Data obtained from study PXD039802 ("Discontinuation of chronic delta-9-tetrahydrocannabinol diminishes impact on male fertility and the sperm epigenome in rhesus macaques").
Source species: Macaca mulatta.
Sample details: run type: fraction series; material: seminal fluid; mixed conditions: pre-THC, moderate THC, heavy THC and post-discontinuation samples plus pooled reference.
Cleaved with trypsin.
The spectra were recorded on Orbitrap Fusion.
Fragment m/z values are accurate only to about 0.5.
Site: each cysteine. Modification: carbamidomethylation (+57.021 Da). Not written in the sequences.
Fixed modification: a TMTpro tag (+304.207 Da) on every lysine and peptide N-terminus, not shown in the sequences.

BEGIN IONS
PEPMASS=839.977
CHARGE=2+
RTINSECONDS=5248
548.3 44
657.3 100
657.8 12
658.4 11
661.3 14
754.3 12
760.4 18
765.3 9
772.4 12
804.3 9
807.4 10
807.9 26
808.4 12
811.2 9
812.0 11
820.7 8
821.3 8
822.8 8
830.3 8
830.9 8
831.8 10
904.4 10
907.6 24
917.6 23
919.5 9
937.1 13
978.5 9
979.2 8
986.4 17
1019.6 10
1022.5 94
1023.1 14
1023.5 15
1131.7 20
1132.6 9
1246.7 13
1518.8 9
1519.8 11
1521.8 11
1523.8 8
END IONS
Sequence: QDIVFDGIAQIR 99%
Molecular formula: C69[13C]7H124N18[15N]2O22 | Cleavages seen: 6 of 11 | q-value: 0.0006
Marked peaks:
m/z 548.3: b(2)
m/z 657.3: y(6)
m/z 661.3: b(3)
m/z 760.4: b(4)
m/z 772.4: y(7)
m/z 830.9: precursor-H2O 2+
m/z 907.6: b(5)
m/z 919.5: y(8)
m/z 1022.5: b(6)
m/z 1131.7: y(10)
m/z 1132.6: y(10) isotope
m/z 1246.7: y(11)